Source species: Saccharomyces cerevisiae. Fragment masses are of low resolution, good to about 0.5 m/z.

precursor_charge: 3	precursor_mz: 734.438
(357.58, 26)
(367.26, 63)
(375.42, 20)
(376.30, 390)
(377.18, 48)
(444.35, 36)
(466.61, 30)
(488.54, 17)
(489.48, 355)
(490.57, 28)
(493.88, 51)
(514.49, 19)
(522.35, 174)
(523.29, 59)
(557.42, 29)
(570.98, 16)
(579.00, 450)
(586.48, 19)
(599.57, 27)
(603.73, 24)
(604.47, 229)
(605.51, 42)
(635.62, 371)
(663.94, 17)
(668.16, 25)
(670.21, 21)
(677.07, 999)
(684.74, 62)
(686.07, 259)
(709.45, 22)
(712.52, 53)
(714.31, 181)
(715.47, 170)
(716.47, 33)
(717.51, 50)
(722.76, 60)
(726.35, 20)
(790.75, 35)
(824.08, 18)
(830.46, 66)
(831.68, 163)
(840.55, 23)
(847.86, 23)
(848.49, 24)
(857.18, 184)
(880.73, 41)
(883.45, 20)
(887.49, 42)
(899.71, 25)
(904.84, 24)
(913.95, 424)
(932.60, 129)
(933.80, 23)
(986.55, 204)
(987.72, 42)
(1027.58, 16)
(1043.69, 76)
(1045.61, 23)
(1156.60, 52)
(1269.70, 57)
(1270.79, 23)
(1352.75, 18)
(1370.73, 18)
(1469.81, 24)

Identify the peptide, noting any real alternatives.
(tmt)-LC(cam)DVLGVGLLTVQDIK(tmt)
Estimated probability: 0.99
Other possibilities: none found

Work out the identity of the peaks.
376.30  y1
489.48  y2
604.47  y3
831.68  y5
932.60  y6
1045.61  y7
717.51  b4
830.46  b5
887.49  b6
986.55  b7
1043.69  b8
522.35  b8^2
1156.60  b9
579.00  b9^2
1269.70  b10
635.62  b10^2
1370.73  b11
686.07  b11^2
1469.81  b12
857.18  b14^2
913.95  b15^2
714.31  y4-H2O
677.07  b11-H2O^2
377.18  y1 isotope
490.57  y2 isotope
605.51  y3 isotope
987.72  b7 isotope
1270.79  b10 isotope

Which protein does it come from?
tRNA (guanosine(18)-2'-O)-methyltransferase (TRM3, Q07527), residues 1305 to 1320.

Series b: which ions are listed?
b4, b5, b6, b7, b8, b9, b10, b11, b12, b14 and b15.

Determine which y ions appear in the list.
y1, y2, y3, y5, y6 and y7.

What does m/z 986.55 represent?
You are looking at b7 at m/z 986.55, which corresponds to the first 7 residues (LCDVLGV), charge 1+.